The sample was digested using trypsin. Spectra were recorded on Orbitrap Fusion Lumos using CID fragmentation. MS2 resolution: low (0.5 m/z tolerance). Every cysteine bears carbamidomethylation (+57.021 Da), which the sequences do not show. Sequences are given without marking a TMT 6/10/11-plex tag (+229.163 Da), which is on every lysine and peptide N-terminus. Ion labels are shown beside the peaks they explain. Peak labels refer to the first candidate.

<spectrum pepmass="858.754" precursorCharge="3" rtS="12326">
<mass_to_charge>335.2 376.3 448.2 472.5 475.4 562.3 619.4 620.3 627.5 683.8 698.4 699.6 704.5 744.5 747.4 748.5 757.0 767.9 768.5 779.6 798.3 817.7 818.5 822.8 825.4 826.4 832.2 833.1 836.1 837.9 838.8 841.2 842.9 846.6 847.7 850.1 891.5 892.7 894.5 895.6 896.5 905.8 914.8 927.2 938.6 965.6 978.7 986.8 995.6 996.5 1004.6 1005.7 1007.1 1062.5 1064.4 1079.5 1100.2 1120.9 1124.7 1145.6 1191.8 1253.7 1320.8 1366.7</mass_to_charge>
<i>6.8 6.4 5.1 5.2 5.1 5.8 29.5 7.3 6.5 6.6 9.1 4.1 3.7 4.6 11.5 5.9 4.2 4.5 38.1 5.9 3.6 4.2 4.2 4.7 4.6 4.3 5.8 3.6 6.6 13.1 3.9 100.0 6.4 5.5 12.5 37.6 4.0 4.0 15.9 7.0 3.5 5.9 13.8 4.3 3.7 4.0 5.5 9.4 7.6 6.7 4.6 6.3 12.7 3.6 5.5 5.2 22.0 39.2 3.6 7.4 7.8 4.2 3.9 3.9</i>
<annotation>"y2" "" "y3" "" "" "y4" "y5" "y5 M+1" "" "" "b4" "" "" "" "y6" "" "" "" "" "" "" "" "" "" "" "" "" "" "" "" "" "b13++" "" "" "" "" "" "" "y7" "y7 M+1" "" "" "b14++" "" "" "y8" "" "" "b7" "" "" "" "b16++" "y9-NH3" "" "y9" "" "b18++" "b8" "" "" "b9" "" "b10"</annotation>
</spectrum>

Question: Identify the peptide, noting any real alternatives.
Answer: NQPEPTVEEIENAFQGNLCR
Confidence: 99%

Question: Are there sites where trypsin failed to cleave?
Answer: None.

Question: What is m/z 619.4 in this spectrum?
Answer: m/z 619.4 = y5; the last 5 residues (GNLCR), charge 1+.